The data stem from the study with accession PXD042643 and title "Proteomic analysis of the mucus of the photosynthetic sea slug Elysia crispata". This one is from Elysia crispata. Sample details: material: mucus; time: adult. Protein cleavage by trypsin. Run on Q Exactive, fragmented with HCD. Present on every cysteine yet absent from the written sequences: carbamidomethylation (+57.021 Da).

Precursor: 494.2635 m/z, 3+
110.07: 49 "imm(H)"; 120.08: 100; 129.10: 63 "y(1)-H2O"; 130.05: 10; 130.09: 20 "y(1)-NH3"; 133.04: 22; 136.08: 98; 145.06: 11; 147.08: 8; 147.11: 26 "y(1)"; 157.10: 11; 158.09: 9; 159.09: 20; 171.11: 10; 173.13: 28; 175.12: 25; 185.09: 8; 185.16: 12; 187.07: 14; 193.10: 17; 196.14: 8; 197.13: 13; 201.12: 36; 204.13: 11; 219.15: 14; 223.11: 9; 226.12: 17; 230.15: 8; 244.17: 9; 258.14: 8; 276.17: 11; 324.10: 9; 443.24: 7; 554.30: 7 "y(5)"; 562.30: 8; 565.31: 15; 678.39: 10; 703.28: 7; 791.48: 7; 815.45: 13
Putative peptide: QLVETNLEHVGNK
Confidence: 0.60